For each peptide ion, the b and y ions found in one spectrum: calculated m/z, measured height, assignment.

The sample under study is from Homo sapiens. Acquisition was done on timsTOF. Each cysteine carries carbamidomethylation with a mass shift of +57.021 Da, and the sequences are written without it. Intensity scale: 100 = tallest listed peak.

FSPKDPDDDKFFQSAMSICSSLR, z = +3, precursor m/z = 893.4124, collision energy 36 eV
productMz:460.255; h:46; ion:b4
productMz:477.231; h:66; ion:y8^2+
productMz:575.282; h:59; ion:b5
productMz:620.295; h:44; ion:y11^2+
productMz:622.298; h:36; ion:y5
productMz:646.793; h:53; ion:b11^2+
productMz:693.829; h:52; ion:y12^2+
productMz:720.328; h:100; ion:b12^2+
productMz:767.363; h:28; ion:y13^2+
productMz:784.357; h:90; ion:b13^2+
productMz:822.414; h:95; ion:y7
productMz:827.873; h:96; ion:b14^2+
productMz:863.391; h:95; ion:b15^2+
productMz:953.454; h:83; ion:y8
productMz:1024.491; h:56; ion:y9
productMz:1028.970; h:65; ion:b18^2+
productMz:1111.523; h:44; ion:y10

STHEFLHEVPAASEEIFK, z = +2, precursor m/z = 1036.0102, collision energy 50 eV
productMz:326.146; h:54; ion:b3
productMz:407.265; h:85; ion:y3
productMz:455.188; h:44; ion:b4
productMz:536.308; h:23; ion:y4
productMz:602.257; h:100; ion:b5
productMz:715.341; h:48; ion:b6
productMz:752.383; h:57; ion:y6
productMz:823.420; h:80; ion:y7
productMz:852.400; h:71; ion:b7
productMz:894.457; h:28; ion:y8
productMz:981.442; h:10; ion:b8
productMz:991.509; h:36; ion:y9
productMz:1080.511; h:39; ion:b9
productMz:1090.578; h:31; ion:y10
productMz:1356.679; h:40; ion:y12

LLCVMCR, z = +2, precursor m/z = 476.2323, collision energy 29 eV
productMz:387.206; h:21; ion:b3
productMz:466.190; h:37; ion:y3
productMz:565.258; h:42; ion:y4
productMz:725.289; h:100; ion:y5
productMz:838.373; h:25; ion:y6

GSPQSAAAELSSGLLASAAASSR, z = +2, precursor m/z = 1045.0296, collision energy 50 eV
productMz:370.172; h:63; ion:b4
productMz:457.204; h:100; ion:b5
productMz:491.257; h:58; ion:y5
productMz:562.294; h:58; ion:y6
productMz:599.278; h:23; ion:b7
productMz:649.326; h:34; ion:y7
productMz:670.315; h:31; ion:b8
productMz:720.363; h:58; ion:y8
productMz:799.358; h:35; ion:b9
productMz:833.448; h:49; ion:y9
productMz:912.442; h:18; ion:b10
productMz:946.532; h:40; ion:y10
productMz:999.474; h:35; ion:b11
productMz:1003.553; h:32; ion:y11
productMz:1086.506; h:16; ion:b12
productMz:1090.585; h:71; ion:y12
productMz:1177.617; h:23; ion:y13
productMz:1256.612; h:21; ion:b14
productMz:1290.701; h:38; ion:y14
productMz:1369.696; h:27; ion:b15
productMz:1419.744; h:32; ion:y15
productMz:1490.781; h:25; ion:y16
productMz:1561.818; h:33; ion:y17

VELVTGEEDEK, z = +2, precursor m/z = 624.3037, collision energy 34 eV
productMz:229.118; h:22; ion:b2
productMz:342.202; h:35; ion:b3
productMz:441.271; h:20; ion:b4
productMz:520.225; h:20; ion:y4
productMz:542.318; h:16; ion:b5
productMz:649.268; h:18; ion:y5
productMz:706.289; h:39; ion:y6
productMz:807.337; h:100; ion:y7
productMz:857.425; h:15; ion:b8
productMz:906.405; h:17; ion:y8
productMz:1019.489; h:48; ion:y9

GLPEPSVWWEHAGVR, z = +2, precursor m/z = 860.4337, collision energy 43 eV
productMz:331.209; h:61; ion:y3
productMz:402.246; h:79; ion:y4
productMz:494.261; h:100; ion:b5
productMz:539.305; h:70; ion:y5
productMz:668.347; h:23; ion:y6
productMz:680.361; h:43; ion:b7
productMz:854.427; h:88; ion:y7
productMz:1040.506; h:75; ion:y8
productMz:1226.607; h:55; ion:y10
productMz:1323.659; h:25; ion:y11
productMz:1452.702; h:21; ion:y12

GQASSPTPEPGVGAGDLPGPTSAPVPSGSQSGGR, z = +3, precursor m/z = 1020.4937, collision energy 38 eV
productMz:416.699; h:49; ion:y9^2+
productMz:431.188; h:31; ion:b5
productMz:629.289; h:89; ion:b7
productMz:692.844; h:53; ion:y15^2+
productMz:769.882; h:56; ion:y17^2+
productMz:832.391; h:32; ion:y9
productMz:855.384; h:100; ion:b9
productMz:1028.512; h:44; ion:y11
productMz:1103.048; h:53; ion:y25^2+
productMz:1108.527; h:41; ion:b12
productMz:1521.718; h:64; ion:b17

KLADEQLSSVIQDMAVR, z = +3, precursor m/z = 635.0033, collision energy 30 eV
productMz:345.224; h:78; ion:y3
productMz:399.721; h:78; ion:b7^2+
productMz:416.721; h:100; ion:y7^2+
productMz:443.237; h:91; ion:b8^2+
productMz:476.265; h:53; ion:y4
productMz:553.287; h:72; ion:y10^2+
productMz:591.292; h:58; ion:y5
productMz:685.352; h:41; ion:b6
productMz:714.372; h:63; ion:b13^2+
productMz:719.350; h:72; ion:y6
productMz:798.436; h:41; ion:b7
productMz:815.411; h:49; ion:b15^2+
productMz:832.435; h:34; ion:y7
productMz:885.468; h:41; ion:b8
productMz:931.503; h:61; ion:y8
productMz:972.500; h:35; ion:b9
productMz:1071.568; h:58; ion:b10
productMz:1105.567; h:40; ion:y10

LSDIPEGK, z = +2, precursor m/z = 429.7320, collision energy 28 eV
productMz:316.150; h:86; ion:b3
productMz:333.177; h:55; ion:y3
productMz:430.230; h:100; ion:y4
productMz:526.287; h:59; ion:b5
productMz:543.314; h:49; ion:y5
productMz:658.341; h:30; ion:y6
productMz:745.373; h:84; ion:y7

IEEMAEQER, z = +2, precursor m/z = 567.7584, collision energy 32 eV
productMz:243.134; h:32; ion:b2
productMz:304.162; h:22; ion:y2
productMz:372.177; h:25; ion:b3
productMz:432.220; h:55; ion:y3
productMz:503.217; h:38; ion:b4
productMz:561.263; h:44; ion:y4
productMz:632.300; h:72; ion:y5
productMz:703.297; h:16; ion:b6
productMz:763.340; h:100; ion:y6
productMz:892.383; h:99; ion:y7
productMz:1021.425; h:71; ion:y8

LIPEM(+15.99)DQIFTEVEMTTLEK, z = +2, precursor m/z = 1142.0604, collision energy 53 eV
productMz:324.228; h:68; ion:b3
productMz:490.287; h:45; ion:y4
productMz:591.335; h:45; ion:y5
productMz:722.375; h:100; ion:y6
productMz:843.392; h:10; ion:b7
productMz:851.418; h:25; ion:y7
productMz:956.476; h:63; ion:b8
productMz:1180.577; h:71; ion:y10
productMz:1327.645; h:53; ion:y11
productMz:1440.729; h:36; ion:y12

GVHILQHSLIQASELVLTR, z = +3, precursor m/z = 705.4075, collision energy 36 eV
productMz:276.167; h:41; ion:y2
productMz:294.156; h:5; ion:b3
productMz:393.224; h:73; ion:b7^2+
productMz:436.741; h:73; ion:b8^2+
productMz:488.319; h:100; ion:y4
productMz:493.283; h:55; ion:b9^2+
productMz:520.324; h:27; ion:b5
productMz:549.825; h:80; ion:b10^2+
productMz:601.403; h:53; ion:y5
productMz:648.383; h:58; ion:b6
productMz:649.372; h:49; ion:b12^2+
productMz:730.446; h:38; ion:y6
productMz:817.478; h:86; ion:y7
productMz:854.491; h:50; ion:y15^2+
productMz:863.486; h:13; ion:b16^2+
productMz:872.474; h:36; ion:b8
productMz:888.515; h:36; ion:y8
productMz:970.552; h:28; ion:b18^2+
productMz:985.558; h:45; ion:b9
productMz:1016.573; h:55; ion:y9
productMz:1098.642; h:15; ion:b10
productMz:1129.658; h:16; ion:y10
productMz:1242.742; h:7; ion:y11

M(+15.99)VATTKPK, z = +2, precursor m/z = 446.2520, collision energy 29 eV
productMz:244.166; h:100; ion:y2
productMz:318.148; h:43; ion:b3
productMz:473.308; h:26; ion:y4
productMz:574.356; h:88; ion:y5
productMz:645.393; h:54; ion:y6
productMz:648.339; h:54; ion:b6